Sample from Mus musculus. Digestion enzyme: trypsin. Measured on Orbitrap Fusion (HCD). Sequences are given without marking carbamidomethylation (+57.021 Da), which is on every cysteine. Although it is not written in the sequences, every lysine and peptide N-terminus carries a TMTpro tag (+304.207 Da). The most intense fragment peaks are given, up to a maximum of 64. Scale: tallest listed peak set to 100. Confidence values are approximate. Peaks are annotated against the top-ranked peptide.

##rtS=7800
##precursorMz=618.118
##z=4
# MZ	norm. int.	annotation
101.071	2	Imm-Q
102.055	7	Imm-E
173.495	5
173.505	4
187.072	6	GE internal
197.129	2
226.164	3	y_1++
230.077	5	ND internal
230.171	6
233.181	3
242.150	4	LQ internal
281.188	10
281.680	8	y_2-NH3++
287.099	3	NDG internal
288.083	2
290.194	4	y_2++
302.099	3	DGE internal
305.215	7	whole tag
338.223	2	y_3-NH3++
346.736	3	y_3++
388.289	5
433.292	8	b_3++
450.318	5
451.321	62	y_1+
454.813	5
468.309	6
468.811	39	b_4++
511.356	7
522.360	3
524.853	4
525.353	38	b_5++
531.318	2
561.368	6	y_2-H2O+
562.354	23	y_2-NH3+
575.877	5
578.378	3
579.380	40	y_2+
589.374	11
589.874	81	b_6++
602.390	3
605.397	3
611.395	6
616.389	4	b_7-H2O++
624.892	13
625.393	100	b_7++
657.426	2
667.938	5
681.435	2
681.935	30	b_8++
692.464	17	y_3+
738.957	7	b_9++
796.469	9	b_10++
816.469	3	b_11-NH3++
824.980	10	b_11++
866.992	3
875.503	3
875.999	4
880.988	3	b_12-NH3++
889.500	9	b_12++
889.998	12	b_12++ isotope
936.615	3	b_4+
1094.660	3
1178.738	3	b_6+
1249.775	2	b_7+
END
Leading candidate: KGAAIEALNDGELQK (confident, 99%)
Calculated mass: 2468.4420 Da | Share of listed intensity explained: 81% | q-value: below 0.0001 | Organism: Mus musculus | Order not shown by the fragments: K1-A3